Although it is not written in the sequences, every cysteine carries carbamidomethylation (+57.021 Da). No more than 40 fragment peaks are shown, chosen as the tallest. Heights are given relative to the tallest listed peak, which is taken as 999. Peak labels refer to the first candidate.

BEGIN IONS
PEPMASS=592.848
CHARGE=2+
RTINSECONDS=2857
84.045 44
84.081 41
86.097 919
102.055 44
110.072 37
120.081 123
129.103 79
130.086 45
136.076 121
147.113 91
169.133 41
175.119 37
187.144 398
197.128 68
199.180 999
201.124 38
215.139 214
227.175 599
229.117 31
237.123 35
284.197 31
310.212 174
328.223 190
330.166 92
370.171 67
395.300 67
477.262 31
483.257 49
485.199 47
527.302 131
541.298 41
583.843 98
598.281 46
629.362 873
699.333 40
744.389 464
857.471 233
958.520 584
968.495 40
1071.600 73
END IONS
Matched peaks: 199.180 a2, 86.097 imm(L/I), 629.362 y6, 227.175 b2, 958.520 y9, 744.389 y7, 187.144 LT-28 internal, 857.471 y8, 215.139 LT internal, 328.223 b3, 310.212 b3-18, 527.302 y10-18(2+), 583.843 parent-18(2+), 330.166 TID internal, 147.113 y1, 129.103 y1-18, 1071.600 y10, 197.128 LT-18 internal, 370.171 PSNA internal, 483.257 PSNAL internal, 130.086 y1-17, 84.081 imm(K-17), 201.124 ID-28 internal, 229.117 ID internal
Candidates, best first:
- ILTIDPSNALK (0.99)
Monoisotopic mass: 1183.6812 Da
Cleavages seen: 6 of 10
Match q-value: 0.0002
Protein: Indole-3-acetaldehyde oxidase (PSYICH_LOCUS2280, A0A9P0CKE7)
Residues: 568-578
Observed mass: 1183.681 Da

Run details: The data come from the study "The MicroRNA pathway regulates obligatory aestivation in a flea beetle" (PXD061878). Sample organism: Psylliodes chrysocephalus. The sample: material: whole body, adult females (pool of 4). Proteins were subjected to digestion with trypsin. The spectra come from Q Exactive, and fragmentation was by HCD.